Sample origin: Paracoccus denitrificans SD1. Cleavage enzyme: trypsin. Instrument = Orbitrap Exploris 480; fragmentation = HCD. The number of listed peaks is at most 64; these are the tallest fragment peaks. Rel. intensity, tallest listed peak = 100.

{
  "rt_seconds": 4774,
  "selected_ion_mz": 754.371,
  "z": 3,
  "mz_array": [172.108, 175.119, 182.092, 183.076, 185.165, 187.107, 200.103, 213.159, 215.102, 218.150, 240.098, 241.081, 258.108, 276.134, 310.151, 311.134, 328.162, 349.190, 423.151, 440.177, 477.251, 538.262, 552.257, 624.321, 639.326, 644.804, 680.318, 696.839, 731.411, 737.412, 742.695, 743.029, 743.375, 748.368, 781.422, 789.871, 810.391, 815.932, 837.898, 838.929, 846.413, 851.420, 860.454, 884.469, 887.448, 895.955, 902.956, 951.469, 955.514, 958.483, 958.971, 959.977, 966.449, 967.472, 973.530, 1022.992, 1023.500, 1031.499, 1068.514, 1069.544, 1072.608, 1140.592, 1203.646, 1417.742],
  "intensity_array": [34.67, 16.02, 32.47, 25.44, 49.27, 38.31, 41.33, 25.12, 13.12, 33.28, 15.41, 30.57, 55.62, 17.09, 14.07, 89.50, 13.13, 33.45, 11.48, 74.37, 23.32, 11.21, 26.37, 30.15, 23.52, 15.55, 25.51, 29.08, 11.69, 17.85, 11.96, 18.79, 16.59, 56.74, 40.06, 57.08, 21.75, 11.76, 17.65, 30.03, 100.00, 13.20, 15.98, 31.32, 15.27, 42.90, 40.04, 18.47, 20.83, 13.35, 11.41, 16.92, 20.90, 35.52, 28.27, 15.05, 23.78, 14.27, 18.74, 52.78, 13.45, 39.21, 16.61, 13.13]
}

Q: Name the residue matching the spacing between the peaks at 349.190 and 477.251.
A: The interval measures 128.061 and matches glutamine (Q), residue mass 128.059.

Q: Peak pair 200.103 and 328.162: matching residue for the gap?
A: Subtraction gives 128.059, which matches the residue mass of glutamine (Q) (128.059).

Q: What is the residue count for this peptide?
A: 20 residues.

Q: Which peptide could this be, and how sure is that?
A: QAQEILADDHANAFLFQMAK
How sure: 99%

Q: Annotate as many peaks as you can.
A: y15^2 846.41, b3-NH3 311.13, b4-NH3 440.18, y14^2 789.87, precursor-H2O^3 748.37, int QE 258.11, y9 1069.54, b2 200.10, y16^2 902.96, y10 1140.59, y17^2 967.47, a2 172.11, y3 349.19, y2 218.15, b2-H2O 182.09, y7 884.47, y5 624.32, y12^2 696.84, b10-H2O^2 552.26, b13-H2O^2 680.32, b2-NH3 183.08, y18-NH3^2+i 1023.50, y11^2 639.33, y4 477.25, b15-H2O^2 810.39, b9-H2O 966.45, y8 955.51, y15-NH3^2 837.90, int FQ 276.13, b12-H2O^2 644.80, int QE-H2O 240.10, y18-NH3^2 1022.99, y18^2 1031.50, b3-H2O 310.15, b8-H2O 851.42, b3 328.16, y17-NH3^2 958.97

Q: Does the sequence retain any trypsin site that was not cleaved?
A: Missed cleavages: none.